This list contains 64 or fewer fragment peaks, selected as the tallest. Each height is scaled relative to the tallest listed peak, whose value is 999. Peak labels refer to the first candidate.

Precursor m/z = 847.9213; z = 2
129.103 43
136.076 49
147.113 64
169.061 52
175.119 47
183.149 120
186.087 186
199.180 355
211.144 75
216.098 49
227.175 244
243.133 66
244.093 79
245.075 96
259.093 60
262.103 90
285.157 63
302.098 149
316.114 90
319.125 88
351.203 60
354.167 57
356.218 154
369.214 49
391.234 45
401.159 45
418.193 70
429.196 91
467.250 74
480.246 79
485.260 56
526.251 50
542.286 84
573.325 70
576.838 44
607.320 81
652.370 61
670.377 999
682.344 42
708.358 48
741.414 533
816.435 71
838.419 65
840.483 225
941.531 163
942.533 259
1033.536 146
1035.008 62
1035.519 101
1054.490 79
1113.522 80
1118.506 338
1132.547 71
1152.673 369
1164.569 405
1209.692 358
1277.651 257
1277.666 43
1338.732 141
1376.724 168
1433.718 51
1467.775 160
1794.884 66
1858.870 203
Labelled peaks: 1164.569 (b(10)+); 1277.651 (b(11)+); 1376.724 (b(12)+); 302.098 (y(3)-NH3+); 1033.536 (b(9)+); 245.075 (y(2)-NH3+); 262.103 (y(2)+); 319.125 (y(3)+); 607.320 (b(5)+); 244.093 (y(2)-H2O+); 418.193 (y(4)+); 285.157 (internal VGQ)
First choice: LQVEHPVTEMIVGQD
Posterior probability: 90%
Formula: C73H119N19O25S; Theoretical neutral mass: 1693.8345 Da; Error: -3.8 ppm; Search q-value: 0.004; Observed mass: 1693.828 Da

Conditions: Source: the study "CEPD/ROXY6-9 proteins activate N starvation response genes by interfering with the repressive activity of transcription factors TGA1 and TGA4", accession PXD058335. Sampled organism(s): Arabidopsis thaliana. The sample: strain: Col-0; material: root; treatment: biotin 150 µM, 1 h; extract: streptavidin pull-down of biotinylated proteins. Cleaved with trypsin. Mass spectrometer: Q Exactive HF. Note that fragments of known charge are reported as if singly charged.